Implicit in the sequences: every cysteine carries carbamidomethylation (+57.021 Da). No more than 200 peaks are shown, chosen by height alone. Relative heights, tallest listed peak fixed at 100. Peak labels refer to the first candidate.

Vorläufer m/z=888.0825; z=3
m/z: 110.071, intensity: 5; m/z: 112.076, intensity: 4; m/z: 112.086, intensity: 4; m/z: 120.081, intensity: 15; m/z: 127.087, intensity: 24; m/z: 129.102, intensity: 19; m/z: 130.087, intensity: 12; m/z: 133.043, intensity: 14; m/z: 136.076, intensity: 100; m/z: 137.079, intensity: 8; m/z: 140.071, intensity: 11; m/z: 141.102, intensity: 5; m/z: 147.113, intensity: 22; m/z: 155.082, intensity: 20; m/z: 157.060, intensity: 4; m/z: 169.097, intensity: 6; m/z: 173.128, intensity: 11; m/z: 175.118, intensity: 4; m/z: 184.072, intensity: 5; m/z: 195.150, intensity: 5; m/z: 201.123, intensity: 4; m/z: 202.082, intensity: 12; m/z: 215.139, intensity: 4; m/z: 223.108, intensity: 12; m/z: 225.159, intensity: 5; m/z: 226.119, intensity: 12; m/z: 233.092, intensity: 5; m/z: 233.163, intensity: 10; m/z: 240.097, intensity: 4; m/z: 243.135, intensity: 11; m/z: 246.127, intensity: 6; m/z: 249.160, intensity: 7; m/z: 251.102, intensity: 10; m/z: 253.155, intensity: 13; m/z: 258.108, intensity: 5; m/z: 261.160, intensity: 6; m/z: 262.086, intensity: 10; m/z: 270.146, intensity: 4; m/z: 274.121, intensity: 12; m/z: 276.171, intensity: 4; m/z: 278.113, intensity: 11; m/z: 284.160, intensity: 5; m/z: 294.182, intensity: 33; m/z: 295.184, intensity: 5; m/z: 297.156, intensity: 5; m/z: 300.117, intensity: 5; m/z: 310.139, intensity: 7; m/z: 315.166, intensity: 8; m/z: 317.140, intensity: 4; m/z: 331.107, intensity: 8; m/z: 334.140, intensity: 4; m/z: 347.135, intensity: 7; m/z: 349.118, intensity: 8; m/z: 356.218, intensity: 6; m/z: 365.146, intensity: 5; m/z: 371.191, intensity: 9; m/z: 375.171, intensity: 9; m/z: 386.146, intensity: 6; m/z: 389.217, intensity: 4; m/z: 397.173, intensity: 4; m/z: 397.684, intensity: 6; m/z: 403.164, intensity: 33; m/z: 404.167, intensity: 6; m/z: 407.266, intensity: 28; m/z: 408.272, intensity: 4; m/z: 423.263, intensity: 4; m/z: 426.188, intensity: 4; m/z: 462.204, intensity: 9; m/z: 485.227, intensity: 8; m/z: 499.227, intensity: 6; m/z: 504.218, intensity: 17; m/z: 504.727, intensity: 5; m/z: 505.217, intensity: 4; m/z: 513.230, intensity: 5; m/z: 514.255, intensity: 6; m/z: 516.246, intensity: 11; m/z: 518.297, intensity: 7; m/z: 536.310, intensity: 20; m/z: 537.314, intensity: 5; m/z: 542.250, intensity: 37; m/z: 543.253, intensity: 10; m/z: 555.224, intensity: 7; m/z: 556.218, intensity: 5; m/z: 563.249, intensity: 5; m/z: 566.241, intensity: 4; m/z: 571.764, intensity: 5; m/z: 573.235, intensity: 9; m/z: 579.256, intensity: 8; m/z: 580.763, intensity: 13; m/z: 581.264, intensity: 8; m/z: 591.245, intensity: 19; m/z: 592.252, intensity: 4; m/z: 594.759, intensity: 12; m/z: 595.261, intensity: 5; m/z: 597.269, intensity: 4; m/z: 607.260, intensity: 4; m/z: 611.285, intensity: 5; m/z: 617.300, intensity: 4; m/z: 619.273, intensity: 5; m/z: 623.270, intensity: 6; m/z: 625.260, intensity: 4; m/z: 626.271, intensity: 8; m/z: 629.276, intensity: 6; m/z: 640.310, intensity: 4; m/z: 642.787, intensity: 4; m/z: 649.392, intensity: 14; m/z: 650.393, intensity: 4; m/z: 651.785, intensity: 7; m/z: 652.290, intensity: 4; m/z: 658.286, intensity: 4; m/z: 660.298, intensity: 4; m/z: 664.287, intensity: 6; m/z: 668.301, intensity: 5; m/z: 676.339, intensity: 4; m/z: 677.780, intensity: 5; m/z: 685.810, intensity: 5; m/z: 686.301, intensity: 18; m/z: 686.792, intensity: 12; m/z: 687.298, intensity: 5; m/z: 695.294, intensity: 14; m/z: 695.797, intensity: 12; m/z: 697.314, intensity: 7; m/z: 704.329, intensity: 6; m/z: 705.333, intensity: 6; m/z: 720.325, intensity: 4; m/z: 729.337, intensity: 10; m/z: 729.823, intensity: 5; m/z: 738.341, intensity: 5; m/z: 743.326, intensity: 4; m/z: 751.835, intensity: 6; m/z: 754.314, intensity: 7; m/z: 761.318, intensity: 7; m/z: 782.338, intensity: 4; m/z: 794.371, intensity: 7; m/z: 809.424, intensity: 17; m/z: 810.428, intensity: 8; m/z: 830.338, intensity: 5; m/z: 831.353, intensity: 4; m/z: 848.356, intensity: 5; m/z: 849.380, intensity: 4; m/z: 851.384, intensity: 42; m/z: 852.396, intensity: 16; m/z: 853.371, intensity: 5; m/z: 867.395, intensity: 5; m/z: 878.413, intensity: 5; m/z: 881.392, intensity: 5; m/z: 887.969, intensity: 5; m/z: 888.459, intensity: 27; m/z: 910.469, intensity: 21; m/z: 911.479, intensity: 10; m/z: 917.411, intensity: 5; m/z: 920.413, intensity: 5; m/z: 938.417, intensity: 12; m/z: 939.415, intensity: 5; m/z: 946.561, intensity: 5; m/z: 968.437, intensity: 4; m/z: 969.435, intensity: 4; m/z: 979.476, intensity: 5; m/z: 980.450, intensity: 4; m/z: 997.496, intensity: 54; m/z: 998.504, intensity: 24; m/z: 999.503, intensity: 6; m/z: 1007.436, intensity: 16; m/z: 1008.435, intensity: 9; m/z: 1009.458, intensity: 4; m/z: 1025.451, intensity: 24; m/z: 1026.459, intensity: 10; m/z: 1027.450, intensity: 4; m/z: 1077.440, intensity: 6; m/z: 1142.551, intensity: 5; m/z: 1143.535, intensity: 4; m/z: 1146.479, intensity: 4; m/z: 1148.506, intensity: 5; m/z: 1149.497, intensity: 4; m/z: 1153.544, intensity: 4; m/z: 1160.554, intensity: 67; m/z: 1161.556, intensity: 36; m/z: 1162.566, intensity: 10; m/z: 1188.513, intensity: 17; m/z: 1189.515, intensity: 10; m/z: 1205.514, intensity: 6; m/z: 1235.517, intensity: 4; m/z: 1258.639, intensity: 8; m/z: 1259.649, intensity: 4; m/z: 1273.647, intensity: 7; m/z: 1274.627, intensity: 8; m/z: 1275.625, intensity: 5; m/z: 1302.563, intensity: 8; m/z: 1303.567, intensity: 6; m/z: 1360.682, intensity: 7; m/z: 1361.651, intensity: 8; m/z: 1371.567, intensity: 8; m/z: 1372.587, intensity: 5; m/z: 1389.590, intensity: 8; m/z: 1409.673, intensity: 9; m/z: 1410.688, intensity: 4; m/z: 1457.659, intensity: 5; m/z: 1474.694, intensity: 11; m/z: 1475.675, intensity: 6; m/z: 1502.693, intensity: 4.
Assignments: {"147.113": "y(1)", "294.182": "y(2)", "407.266": "y(3)", "536.310": "y(4)", "649.392": "y(5)", "809.424": "y(6)", "910.469": "y(7)", "997.496": "y(8)", "1160.554": "y(9)", "1273.647": "y(10)", "1360.682": "y(11)", "155.082": "b(2)", "226.119": "b(3)", "386.146": "b(4)", "542.250": "b(5)", "851.384": "b(8)", "938.417": "b(9)", "1025.451": "b(10)", "513.230": "b(10)^2", "1188.513": "b(11)", "594.759": "b(11)^2", "1302.563": "b(12)", "651.785": "b(12)^2", "1389.590": "b(13)", "695.294": "b(13)^2", "751.835": "b(14)^2", "1007.436": "b(18)^2", "129.102": "y(1)-H2O", "130.087": "y(1)-NH3", "276.171": "y(2)-H2O", "518.297": "y(4)-H2O", "1142.551": "y(9)-H2O", "1143.535": "y(9)-NH3", "920.413": "b(9)-H2O", "504.218": "b(10)-H2O^2", "1371.567": "b(13)-H2O", "686.301": "b(13)-H2O^2", "686.792": "b(13)-NH3^2", "743.326": "b(14)-NH3^2", "127.087": "a(2)", "514.255": "a(5)", "141.102": "internal-PA-CO", "169.097": "internal-PA", "173.128": "internal-SL-CO", "184.072": "internal-NS-H2O", "201.123": "internal-SL", "202.082": "internal-NS", "215.139": "internal-LE-CO", "223.108": "internal-SY-CO", "233.092": "internal-SY-H2O", "233.163": "internal-LF-CO", "243.135": "internal-LE", "246.127": "internal-CL-CO", "251.102": "internal-SY", "261.160": "internal-LF", "262.086": "internal-TC", "274.121": "internal-CL", "278.113": "internal-YN", "297.156": "internal-NSL-H2O", "300.117": "internal-PDS", "310.139": "internal-PPD", "315.166": "internal-NSL", "317.140": "internal-CR", "331.107": "internal-STC-H2O", "347.135": "internal-SYN-H2O", "349.118": "internal-STC", "356.218": "internal-LEL", "365.146": "internal-SYN", "375.171": "internal-TCL", "397.173": "internal-PPDS", "403.164": "internal-CLE", "462.204": "internal-STCL", "485.227": "internal-PACR", "516.246": "internal-CLEL", "112.086": "imm R-NH3", "120.081": "imm F", "133.043": "imm C(cam)", "136.076": "imm Y", "137.079": "imm Y+i", "295.184": "y(2)+i", "404.167": "internal-CLE+i", "408.272": "y(3)+i", "537.314": "y(4)+i", "543.253": "b(5)+i", "595.261": "b(11)^2+i", "650.393": "y(5)+i", "652.290": "b(12)^2+i", "687.298": "b(13)-NH3^2+i", "695.797": "b(13)^2+i", "810.428": "y(6)+i", "911.479": "y(7)+i", "939.415": "b(9)+i", "998.504": "y(8)+i", "999.503": "y(8)+2i", "1026.459": "b(10)+i", "1161.556": "y(9)+i", "1162.566": "y(9)+2i", "1189.515": "b(11)+i", "1303.567": "b(12)+i"}
Interpretation: GPACRPPDSSYNSLYSTCLELFK
ID confidence: near certain
Elemental formula: C116H176N30O38S2
Intensity explained: 68%
Measured neutral mass: 2661.226 Da
Residues whose order the peaks leave open: G1-P2, P6-D8

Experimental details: Sample details: run type: standard. Precursors were fragmented using HCD. Source: synthetic peptides.